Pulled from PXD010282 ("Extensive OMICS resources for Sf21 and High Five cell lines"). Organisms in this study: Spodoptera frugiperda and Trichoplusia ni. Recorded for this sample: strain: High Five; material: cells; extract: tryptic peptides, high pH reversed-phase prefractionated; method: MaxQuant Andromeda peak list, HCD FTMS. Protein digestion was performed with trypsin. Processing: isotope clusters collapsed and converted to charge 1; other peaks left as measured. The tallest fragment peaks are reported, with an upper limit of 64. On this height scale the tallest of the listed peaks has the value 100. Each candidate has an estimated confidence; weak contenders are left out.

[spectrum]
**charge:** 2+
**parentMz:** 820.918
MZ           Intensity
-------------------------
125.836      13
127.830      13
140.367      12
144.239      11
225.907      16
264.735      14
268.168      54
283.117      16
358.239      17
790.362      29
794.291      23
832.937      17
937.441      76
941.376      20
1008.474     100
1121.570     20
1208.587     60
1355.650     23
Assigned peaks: 268.168 [b3-H2O]; 790.362 [y7]; 937.441 [y8]; 1008.474 [y9]; 1121.570 [y10]; 1208.587 [y11]; 1355.650 [y12]
Call: ATIFSLAFGEDADRK
Estimated confidence: 0.90
Modified residues: none
Calculated monoisotopic mass: 1639.8206 Da
Intensity explained: 68%
Cleavages seen: 6 of 14
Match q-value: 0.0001
Precursor neutral mass: 1639.821 Da
Order taken from the database: A1-I3, G9-K15